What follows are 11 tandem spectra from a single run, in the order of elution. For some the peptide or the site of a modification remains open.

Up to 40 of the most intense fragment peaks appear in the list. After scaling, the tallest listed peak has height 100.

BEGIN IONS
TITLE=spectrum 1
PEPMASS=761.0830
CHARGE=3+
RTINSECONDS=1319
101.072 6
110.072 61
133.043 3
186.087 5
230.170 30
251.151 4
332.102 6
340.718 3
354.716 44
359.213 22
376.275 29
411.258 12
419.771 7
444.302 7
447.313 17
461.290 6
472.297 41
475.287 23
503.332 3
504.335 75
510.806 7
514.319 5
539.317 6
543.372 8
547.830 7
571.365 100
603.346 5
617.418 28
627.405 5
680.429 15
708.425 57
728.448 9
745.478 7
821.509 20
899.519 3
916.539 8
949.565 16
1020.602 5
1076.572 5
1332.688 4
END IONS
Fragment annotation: 376.28 -> y1 +K[+229.1629]; 447.31 -> y2 +A; 504.34 -> y3 +G; 617.42 -> y4 +I; 745.48 -> y5 +Q; 916.54 -> y7 +GN; 1076.57 -> y8 +C[+57.0215]; 1332.69 -> y11 +AGQ; 359.21 -> b1 +[+229.1629]-E; 472.30 -> b2 +I; 571.37 -> b3 +V; 708.43 -> b4 +H; 354.72 -> b4++; 821.51 -> b5 +L; 411.26 -> b5++; 949.57 -> b6 +Q; 475.29 -> b6++; 1020.60 -> b7 +A; 510.81 -> b7++; 539.32 -> b8++ +G; 603.35 -> b9++ +Q; 728.45 -> y5-NH3; 899.52 -> y7-NH3; 444.30 -> a2; 543.37 -> a3; 680.43 -> a4; 186.09 -> internal-GQ; 251.15 -> internal-HL; 332.10 -> internal-C[+57.0215]GN; 101.07 -> Q immonium; 110.07 -> H immonium; 133.04 -> C(cam) immonium; 230.17 -> cleaved tag
Proposed sequence: [+229.1629]-EIVHLQAGQC[+57.0215]GNQIGAK[+229.1629], possible; [+229.1629]-EIVHIQAGQC[+57.0215]GNQIGAK[+229.1629], possible

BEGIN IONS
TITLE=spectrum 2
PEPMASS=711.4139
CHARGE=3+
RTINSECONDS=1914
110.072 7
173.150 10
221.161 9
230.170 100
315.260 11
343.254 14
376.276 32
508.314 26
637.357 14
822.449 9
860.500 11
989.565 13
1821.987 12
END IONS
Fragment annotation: 376.28 -> y1 +K[+229.1629]; 343.25 -> b1 +[+229.1629]-L; 508.31 -> b5++; 637.36 -> b7++ +EE; 822.45 -> b10++ +IEQ; 315.26 -> a1; 230.17 -> cleaved tag
Proposed sequence: [+229.1629]-LAEK[+229.1629]DEEIEQIK[+229.1629], probable
Mods: a TMT 6/10/11-plex tag on the N-terminus, a TMT 6/10/11-plex tag on K4 and a TMT 6/10/11-plex tag on K12; Order taken from the database: A2-D5, I8-Q10

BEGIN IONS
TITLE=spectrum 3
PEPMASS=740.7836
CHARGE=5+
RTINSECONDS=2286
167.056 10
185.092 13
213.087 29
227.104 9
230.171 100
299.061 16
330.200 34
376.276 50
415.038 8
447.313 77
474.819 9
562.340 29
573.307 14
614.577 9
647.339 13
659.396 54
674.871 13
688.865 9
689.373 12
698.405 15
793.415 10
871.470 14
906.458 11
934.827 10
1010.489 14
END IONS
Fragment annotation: 376.28 -> y1 +K[+229.1629]; 447.31 -> y2 +A; 562.34 -> y3 +D; 659.40 -> y4 +P; 330.20 -> y4++; 871.47 -> y6 +PD; 573.31 -> b3 +[+229.1629]-IDD; 688.87 -> b8++; 185.09 -> internal-PD-CO; 213.09 -> internal-PD; 227.10 -> internal-PE; 698.41 -> internal-K[+229.1629]PEN; 230.17 -> cleaved tag
Proposed sequence: [+229.1629]-IDDETDTK[+229.1629]PEDWDK[+229.1629]PENIPDPDAK[+229.1629], probable
Mods: a TMT 6/10/11-plex tag on the N-terminus, a TMT 6/10/11-plex tag on K8, a TMT 6/10/11-plex tag on K14 and a TMT 6/10/11-plex tag on K24; Protein's organism: Danio rerio; Order taken from the database: I1-D3, E4-K8, P9-I18, P19-D20

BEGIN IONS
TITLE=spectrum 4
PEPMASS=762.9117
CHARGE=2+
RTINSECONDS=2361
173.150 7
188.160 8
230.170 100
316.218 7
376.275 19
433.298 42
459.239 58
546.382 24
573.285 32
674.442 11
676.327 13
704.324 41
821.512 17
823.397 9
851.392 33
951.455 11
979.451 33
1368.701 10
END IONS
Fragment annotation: 376.28 -> y1 +K[+229.1629]; 433.30 -> y2 +G; 546.38 -> y3 +I; 674.44 -> y4 +Q; 821.51 -> y5 +F; 459.24 -> b2 +[+229.1629]-ND; 573.29 -> b3 +N; 704.32 -> b4 +M; 851.39 -> b5 +F; 979.45 -> b6 +Q; 316.22 -> a1; 676.33 -> a4; 823.40 -> a5; 951.46 -> a6; 230.17 -> cleaved tag
Proposed sequence: [+229.1629]-NDNMFQIGK[+229.1629], confident
Mods: a TMT 6/10/11-plex tag on the N-terminus and a TMT 6/10/11-plex tag on K9; Protein's organism: Danio rerio; Order taken from the database: N1-D2

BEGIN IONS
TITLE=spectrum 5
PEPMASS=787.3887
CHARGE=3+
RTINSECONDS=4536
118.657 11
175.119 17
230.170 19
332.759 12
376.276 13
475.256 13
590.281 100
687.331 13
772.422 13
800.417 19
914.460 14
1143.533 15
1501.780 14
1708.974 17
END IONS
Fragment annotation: 175.12 -> y1 +R; 475.26 -> b2 +[+229.1629]-NM; 590.28 -> b3 +D; 687.33 -> b4 +P; 800.42 -> b5 +L; 914.46 -> b6 +N; 1143.53 -> b8 +DN; 772.42 -> a5; 230.17 -> cleaved tag
Proposed sequence: [+229.1629]-NMDPLNDNVATLLNQSTDR, probable
Mods: a TMT 6/10/11-plex tag on the N-terminus; Protein's organism: Danio rerio; Order taken from the database: N1-M2, D7-N8, V9-D18

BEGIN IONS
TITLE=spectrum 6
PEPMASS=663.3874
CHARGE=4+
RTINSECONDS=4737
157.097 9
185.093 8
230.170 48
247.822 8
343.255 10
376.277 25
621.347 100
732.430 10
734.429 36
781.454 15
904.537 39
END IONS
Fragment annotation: 376.28 -> y1 +K[+229.1629]; 732.43 -> y9++; 343.26 -> b1 +[+229.1629]-L; 621.35 -> b3 +YD; 734.43 -> b4 +I; 904.54 -> b6 +LG; 157.10 -> internal-GV; 185.09 -> internal-SP; 230.17 -> cleaved tag
Proposed sequence: [+229.1629]-LYDILGVSPSASENELK[+229.1629]K[+229.1629], likely; [+229.1629]-LYDLLGVSPSASENELK[+229.1629]K[+229.1629], unlikely

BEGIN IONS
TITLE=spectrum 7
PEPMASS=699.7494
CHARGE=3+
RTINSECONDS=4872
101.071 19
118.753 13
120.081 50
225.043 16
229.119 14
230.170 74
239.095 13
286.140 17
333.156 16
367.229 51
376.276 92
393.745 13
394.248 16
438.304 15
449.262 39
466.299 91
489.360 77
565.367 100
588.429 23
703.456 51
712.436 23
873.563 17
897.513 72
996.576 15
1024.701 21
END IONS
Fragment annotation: 376.28 -> y1 +K[+229.1629]; 489.36 -> y2 +I; 588.43 -> y3 +V; 703.46 -> y4 +D; 873.56 -> y6 +GL; 367.23 -> b1 +[+229.1629]-H; 466.30 -> b2 +V; 565.37 -> b3 +V; 712.44 -> b4 +F; 897.51 -> b6 +GQ; 449.26 -> b6++; 996.58 -> b7 +V; 438.30 -> a2; 229.12 -> internal-VE; 286.14 -> internal-VEG; 333.16 -> internal-FGQ; 101.07 -> Q immonium; 120.08 -> F immonium; 230.17 -> cleaved tag
Proposed sequence: [+229.1629]-HVVFGQVVEGLDVIK[+229.1629], confident
Mods: a TMT 6/10/11-plex tag on the N-terminus and a TMT 6/10/11-plex tag on K15; Protein's organism: Danio rerio; Order taken from the database: G5-Q6, V8-E9, G10-L11

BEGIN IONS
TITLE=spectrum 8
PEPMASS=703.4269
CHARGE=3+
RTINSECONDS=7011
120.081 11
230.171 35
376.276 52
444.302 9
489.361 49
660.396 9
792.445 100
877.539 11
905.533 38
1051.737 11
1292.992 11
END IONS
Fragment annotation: 376.28 -> y1 +K[+229.1629]; 489.36 -> y2 +L; 444.30 -> b2 +[+229.1629]-TL; 792.45 -> b5 +FSN; 905.53 -> b6 +I; 660.40 -> b4-H2O; 877.54 -> a6; 120.08 -> F immonium; 230.17 -> cleaved tag
Proposed sequence: [+229.1629]-TLFSNIVLSGGSTLLK[+229.1629], probable
Mods: a TMT 6/10/11-plex tag on the N-terminus and a TMT 6/10/11-plex tag on K16; Protein's organism: Danio rerio; Order taken from the database: T1-L2, F3-N5, V7-L14

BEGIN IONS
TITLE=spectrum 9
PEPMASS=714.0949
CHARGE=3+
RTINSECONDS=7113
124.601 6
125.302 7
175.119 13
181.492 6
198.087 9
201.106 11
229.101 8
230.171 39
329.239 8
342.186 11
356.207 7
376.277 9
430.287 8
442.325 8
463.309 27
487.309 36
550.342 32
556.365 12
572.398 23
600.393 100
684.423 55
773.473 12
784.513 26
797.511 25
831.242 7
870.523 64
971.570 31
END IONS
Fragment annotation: 175.12 -> y1 +R; 773.47 -> y6; 870.52 -> y7 +P; 971.57 -> y8 +T; 430.29 -> b2 +[+229.1629]-SL; 487.31 -> b3 +G; 600.39 -> b4 +L; 784.51 -> b6 +IA; 572.40 -> a4; 201.11 -> internal-PM-CO; 229.10 -> internal-PM; 342.19 -> internal-PML; 230.17 -> cleaved tag
Proposed sequence: [+229.1629]-SLGLIAGGTGITPMLQLIR, probable
Mods: a TMT 6/10/11-plex tag on the N-terminus; Protein's organism: Danio rerio; Order taken from the database: S1-L2, I5-A6, G7-I11, M14-I18
Probable second peptide in the scan: [+229.1629]-VINQILTEM[+15.9949]DGMSSK[+229.1629], charge 3, m/z 714.05; its peaks: 376.28 -> y1; 442.33 -> b2; 463.31 -> y2; 550.34 -> y3; 556.37 -> b3; 684.42 -> b4; 797.51 -> b5

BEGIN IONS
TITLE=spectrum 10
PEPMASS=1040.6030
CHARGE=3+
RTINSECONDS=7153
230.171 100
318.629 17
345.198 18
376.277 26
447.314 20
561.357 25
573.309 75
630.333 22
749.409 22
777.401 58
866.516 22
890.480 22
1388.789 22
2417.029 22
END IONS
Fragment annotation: 376.28 -> y1 +K[+229.1629]; 447.31 -> y2 +A; 561.36 -> y3 +N; 1388.79 -> y10; 345.20 -> b1 +[+229.1629]-D; 573.31 -> b3 +LD; 630.33 -> b4 +G; 777.40 -> b5 +F; 890.48 -> b6 +L; 866.52 -> b13++; 749.41 -> a5; 230.17 -> cleaved tag
Proposed sequence: [+229.1629]-DLDGFLVGGASLK[+229.1629]PEFIDIINAK[+229.1629], probable
Mods: a TMT 6/10/11-plex tag on the N-terminus, a TMT 6/10/11-plex tag on K13 and a TMT 6/10/11-plex tag on K23; Protein's organism: Danio rerio; Order taken from the database: L2-D3, V7-K13, P14-I20

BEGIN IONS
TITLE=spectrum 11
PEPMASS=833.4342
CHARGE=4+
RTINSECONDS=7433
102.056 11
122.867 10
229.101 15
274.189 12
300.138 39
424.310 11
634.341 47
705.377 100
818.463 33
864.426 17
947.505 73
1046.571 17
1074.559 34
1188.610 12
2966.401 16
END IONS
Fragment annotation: 274.19 -> y2 +VR; 864.43 -> y7; 1074.56 -> y9 +PI; 1188.61 -> y10 +N; 634.34 -> b4; 705.38 -> b5 +A; 818.46 -> b6 +L; 947.51 -> b7 +E; 1046.57 -> b8 +V; 229.10 -> internal-PM; 300.14 -> internal-PMA; 102.06 -> E immonium
Proposed sequence: [+229.1629]-AFADALEVIPMALAENSGLNPIQTMTEVR, probable
Mods: a TMT 6/10/11-plex tag on the N-terminus; Protein's organism: Danio rerio; Order taken from the database: A1-D4, I9-L19, P21-I22, Q23-E27, V28-R29

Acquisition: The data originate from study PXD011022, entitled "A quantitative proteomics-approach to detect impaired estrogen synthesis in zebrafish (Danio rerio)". The sample under study is from Danio rerio. Sample details: material: testis; time: 21 days exposure. Proteins were proteolysed with trypsin. Spectra from Q Exactive.